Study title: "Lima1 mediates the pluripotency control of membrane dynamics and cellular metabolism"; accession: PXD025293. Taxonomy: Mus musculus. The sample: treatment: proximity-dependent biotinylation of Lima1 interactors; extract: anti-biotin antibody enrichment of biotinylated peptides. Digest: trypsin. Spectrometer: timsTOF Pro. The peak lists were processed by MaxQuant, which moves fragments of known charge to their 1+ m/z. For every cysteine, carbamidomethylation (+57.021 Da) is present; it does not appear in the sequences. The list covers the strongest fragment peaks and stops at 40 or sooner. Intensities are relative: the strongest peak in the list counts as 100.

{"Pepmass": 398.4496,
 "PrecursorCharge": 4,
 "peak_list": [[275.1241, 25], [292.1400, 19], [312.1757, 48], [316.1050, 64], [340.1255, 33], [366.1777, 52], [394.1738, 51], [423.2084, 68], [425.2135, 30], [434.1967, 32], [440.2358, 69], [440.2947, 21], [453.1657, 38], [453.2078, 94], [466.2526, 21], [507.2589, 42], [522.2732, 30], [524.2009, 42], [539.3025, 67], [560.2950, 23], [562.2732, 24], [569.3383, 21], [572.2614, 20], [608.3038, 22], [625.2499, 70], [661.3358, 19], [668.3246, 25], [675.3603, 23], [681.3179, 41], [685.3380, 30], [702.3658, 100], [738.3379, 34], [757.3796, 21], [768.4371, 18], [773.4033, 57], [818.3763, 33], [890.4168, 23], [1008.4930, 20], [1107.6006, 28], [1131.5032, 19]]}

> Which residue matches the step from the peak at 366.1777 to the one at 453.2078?
Gap 87.0301: serine (S), residue mass 87.0320.

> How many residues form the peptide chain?
Length: 13 residues.

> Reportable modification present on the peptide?
No, none to report.

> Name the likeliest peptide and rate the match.
DIHSDLHAYVQHR - confident

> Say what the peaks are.
- 312.1757: y2
- 340.1255: int(HSD)
- 366.1777: b3
- 423.2084: y3-NH3
- 425.2135: a4
- 440.2358: y3
- 453.2078: b4
- 522.2732: y4-NH3
- 539.3025: y4
- 681.3179: b6
- 685.3380: y5-NH3
- 702.3658: y5
- 773.4033: y6
- 818.3763: b7